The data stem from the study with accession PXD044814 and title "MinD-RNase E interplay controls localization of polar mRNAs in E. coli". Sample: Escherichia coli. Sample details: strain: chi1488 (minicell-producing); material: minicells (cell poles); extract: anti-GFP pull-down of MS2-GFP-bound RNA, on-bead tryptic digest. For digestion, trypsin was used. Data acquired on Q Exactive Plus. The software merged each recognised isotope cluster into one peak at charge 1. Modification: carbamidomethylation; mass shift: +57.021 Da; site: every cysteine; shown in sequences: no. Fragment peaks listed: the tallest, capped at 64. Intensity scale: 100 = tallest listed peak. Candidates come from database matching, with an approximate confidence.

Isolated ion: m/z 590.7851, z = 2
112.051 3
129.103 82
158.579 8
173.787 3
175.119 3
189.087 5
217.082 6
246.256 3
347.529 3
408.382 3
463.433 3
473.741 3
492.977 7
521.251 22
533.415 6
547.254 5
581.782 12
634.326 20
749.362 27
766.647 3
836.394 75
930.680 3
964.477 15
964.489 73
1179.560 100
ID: SEKSDLGGTMR
Estimated probability: 99%
Theoretical neutral mass: 1179.5554 Da
Share of listed intensity explained: 46%
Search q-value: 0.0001
Precursor neutral mass: 1179.556 Da
Order not shown by the fragments: S1-E2, D5-L6, G7-M10
Peak labels:
112.051 3 none
129.103 82 none
158.579 8 none
173.787 3 none
175.119 3 y1
189.087 5 a2
217.082 6 b2
246.256 3 none
347.529 3 none
408.382 3 none
463.433 3 none
473.741 3 y9-H2O(2+)
492.977 7 none
521.251 22 y5
533.415 6 none
547.254 5 none
581.782 12 parent-H2O(2+)
634.326 20 none
749.362 27 y7
766.647 3 none
836.394 75 y8
930.680 3 none
964.477 15 none
964.489 73 y9
1179.560 100 none